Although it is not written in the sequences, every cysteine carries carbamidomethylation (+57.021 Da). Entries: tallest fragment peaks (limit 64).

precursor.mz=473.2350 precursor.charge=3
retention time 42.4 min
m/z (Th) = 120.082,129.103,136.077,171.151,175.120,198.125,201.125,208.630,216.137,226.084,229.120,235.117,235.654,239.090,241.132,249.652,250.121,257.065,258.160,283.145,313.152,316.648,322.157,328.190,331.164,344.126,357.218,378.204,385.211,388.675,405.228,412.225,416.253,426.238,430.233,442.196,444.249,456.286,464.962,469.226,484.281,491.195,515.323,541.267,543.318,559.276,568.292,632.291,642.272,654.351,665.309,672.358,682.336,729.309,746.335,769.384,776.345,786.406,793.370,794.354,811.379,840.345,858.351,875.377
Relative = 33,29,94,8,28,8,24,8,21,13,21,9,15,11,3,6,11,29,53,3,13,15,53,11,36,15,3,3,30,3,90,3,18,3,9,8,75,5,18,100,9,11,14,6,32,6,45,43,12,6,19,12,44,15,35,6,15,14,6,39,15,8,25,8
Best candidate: SKDIVENYFM[Oxidation]R
Confidence: almost certain, 99%
Other possibilities: none found
PTMs: oxidation on M10
Formula: C62H96N16O20S
Monoisotopic mass: 1416.6708 Da
Mass error: +8.7 ppm
Matched intensity: 74%
Cleavages seen: 9 of 10
Measured neutral mass: 1416.683 Da
Order taken from the database: S1-K2
Annotated peaks:
mz,ion
120.082,immonium F
136.077,immonium Y
175.120,y1
198.125,b2-H2O
201.125,internal DI-CO
216.137,b2
229.120,internal DI
235.117,y3 2+
258.160,y2-CH4SO
313.152,b3-H2O
316.648,y4 2+
322.157,y2
328.190,internal DIV
331.164,b3
357.218,internal KDI
405.228,y3-CH4SO
416.253,a4
426.238,b4-H2O
444.249,b4
456.286,internal KDIV
469.226,y3
515.323,a5
543.318,b5
568.292,y4-CH4SO
632.291,y4
654.351,b6-H2O
672.358,b6
682.336,y5-CH4SO
729.309,y5-NH3
746.335,y5
769.384,b7-NH3
786.406,b7
811.379,y6-CH4SO
858.351,y6-NH3
875.377,y6

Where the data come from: The sample was obtained from Homo sapiens. The method of fragmentation was HCD.